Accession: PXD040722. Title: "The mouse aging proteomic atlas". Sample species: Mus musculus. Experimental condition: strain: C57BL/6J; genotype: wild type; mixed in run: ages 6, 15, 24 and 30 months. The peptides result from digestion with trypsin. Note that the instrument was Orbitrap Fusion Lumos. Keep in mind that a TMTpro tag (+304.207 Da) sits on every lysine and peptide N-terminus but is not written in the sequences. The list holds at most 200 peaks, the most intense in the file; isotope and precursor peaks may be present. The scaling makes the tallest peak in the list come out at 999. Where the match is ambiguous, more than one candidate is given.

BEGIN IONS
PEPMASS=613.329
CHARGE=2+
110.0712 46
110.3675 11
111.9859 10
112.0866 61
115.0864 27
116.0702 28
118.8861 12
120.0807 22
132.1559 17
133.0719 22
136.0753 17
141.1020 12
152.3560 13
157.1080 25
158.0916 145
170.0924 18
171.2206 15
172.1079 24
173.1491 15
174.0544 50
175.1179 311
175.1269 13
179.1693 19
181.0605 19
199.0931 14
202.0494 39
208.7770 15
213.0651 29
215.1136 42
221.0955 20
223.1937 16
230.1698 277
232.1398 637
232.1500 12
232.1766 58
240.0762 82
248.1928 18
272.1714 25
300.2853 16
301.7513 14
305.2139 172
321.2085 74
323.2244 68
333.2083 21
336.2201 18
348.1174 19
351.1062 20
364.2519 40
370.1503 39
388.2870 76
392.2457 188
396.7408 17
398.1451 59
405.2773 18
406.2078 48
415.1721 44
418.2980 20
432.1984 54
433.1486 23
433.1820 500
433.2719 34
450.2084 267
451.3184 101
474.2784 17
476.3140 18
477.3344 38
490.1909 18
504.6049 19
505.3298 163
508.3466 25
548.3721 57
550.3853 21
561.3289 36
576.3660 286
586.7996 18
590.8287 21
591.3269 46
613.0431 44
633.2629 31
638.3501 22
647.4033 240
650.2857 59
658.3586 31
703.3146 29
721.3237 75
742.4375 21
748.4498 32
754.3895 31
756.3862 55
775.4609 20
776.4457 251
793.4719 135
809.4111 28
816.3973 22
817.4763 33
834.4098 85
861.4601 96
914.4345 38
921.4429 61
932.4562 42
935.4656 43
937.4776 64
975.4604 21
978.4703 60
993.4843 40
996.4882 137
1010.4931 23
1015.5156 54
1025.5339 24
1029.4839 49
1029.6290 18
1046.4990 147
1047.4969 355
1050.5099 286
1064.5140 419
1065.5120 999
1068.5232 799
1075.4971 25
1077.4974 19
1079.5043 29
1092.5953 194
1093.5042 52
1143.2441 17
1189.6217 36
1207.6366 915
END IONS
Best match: SLAAEW[+31.9898]GR
Confidence: probable
Modifications: dioxidation on W6; Calculated mass: 1224.6423 Da; Bonds covered: 7 of 7; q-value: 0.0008; From protein: 2,4-dienoyl-CoA reductase [(3E)-enoyl-CoA-producing], mitochondrial (Decr1, Q9CQ62); Residues whose order the peaks leave open: none
Marked peaks: 232.1398 -> y2; 433.1820 -> y3-NH3; 175.1179 -> y1; 576.3660 -> b3; 450.2084 -> y3; 776.4457 -> b5; 647.4033 -> b4; 392.2457 -> b1; 305.2139 -> cleaved tag; 505.3298 -> b2; 158.0916 -> y1-NH3; 834.4098 -> y7; 721.3237 -> y6; 112.0866 -> immonium R-NH3; 650.2857 -> y5; 548.3721 -> a3; 432.1984 -> y3-H2O; 215.1136 -> y2-NH3; 364.2519 -> a1; 477.3344 -> a2; 748.4498 -> a5; 633.2629 -> y5-NH3; 703.3146 -> y6-H2O; 157.1080 -> y1-H2O; 816.3973 -> y7-H2O; 490.1909 -> internal-AAEW[+31.9898]